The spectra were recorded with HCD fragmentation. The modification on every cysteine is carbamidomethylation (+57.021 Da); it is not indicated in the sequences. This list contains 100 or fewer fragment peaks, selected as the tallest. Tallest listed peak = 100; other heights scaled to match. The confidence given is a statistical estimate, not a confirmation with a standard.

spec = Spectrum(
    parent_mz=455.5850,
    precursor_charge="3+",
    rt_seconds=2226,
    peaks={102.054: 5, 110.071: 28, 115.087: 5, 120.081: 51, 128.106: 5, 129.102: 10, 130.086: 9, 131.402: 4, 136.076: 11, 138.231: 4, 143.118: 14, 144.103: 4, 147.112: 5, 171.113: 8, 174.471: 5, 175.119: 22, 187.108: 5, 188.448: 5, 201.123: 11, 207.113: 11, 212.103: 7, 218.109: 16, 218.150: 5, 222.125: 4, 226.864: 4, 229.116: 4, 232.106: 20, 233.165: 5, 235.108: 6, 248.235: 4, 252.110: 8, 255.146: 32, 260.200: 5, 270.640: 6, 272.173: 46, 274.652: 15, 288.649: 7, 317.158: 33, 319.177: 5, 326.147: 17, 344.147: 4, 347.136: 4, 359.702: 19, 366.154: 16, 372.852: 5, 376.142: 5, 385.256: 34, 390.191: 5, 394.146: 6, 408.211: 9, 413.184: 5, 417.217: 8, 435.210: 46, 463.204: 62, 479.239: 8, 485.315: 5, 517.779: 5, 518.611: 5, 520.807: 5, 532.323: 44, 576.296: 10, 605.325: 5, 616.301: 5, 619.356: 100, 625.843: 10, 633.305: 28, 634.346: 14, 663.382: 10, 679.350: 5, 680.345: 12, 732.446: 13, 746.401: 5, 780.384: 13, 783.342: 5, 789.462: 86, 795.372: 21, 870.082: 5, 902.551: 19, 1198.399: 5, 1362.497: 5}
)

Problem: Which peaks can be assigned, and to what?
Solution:
175.12  y_1+ +R
272.17  y_2+ +P
385.26  y_3+ +I
532.32  y_4+ +F
619.36  y_5+ +S
732.45  y_6+ +I
789.46  y_7+ +G
902.55  y_8+ +I
634.35  y_11++ +NNH
212.10  b_2+ +PN
326.15  b_3+ +N
463.20  b_4+ +H
232.11  b_4++
576.30  b_5+ +I
288.65  b_5++
633.31  b_6+ +G
317.16  b_6++
746.40  b_7+ +I
417.22  b_8++ +S
255.15  y_2-NH3+
625.84  y_11-NH3++
408.21  b_8-H2O++
435.21  a_4+
143.12  int IG-CO
171.11  int IG
201.12  int IS
207.11  int SF-CO
235.11  int SF
252.11  int NH
366.15  int NNH
479.24  int NNHI
110.07  H immonium
120.08  F immonium

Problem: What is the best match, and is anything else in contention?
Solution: PNNHIGISFIPR
Confidence in the match: high

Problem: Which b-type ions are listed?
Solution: b2, b3, b4, b5, b6, b7 and b8.

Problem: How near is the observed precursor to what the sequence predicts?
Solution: m/z calculated: 455.5860. Resulting error: -2.1 ppm.